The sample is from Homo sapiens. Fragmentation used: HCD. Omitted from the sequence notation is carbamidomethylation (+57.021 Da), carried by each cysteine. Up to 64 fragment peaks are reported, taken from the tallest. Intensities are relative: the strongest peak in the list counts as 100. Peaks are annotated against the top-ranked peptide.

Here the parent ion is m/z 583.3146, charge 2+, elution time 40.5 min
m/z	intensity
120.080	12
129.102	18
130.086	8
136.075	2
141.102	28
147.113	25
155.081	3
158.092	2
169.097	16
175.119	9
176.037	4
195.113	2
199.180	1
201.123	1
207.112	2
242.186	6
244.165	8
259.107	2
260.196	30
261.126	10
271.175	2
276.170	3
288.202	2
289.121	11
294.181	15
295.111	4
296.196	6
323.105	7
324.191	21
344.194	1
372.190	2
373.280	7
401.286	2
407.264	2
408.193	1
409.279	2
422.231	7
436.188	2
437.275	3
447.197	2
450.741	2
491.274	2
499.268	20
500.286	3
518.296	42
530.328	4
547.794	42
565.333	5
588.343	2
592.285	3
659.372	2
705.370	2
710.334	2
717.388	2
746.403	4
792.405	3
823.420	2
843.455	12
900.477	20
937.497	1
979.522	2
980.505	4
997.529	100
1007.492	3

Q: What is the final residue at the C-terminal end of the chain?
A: R (arginine).

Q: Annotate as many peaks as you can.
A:
141.10 a2
155.08 internal PG
158.09 y1-NH3
169.10 b2
175.12 y1
195.11 internal PP
271.18 y2-NH3
288.20 y2
401.29 y3
422.23 y7^2+
450.74 y8^2+
499.27 y9^2+
530.33 y4
547.79 y10^2+
659.37 y5
746.40 y6
843.46 y7
900.48 y8
979.52 y9-H2O
980.51 y9-NH3
997.53 y9

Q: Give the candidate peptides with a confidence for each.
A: APPGPSEELLR
ID confidence: high

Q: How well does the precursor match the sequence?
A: The theoretical value, m/z 583.3142, yields a relative error of +0.7 ppm.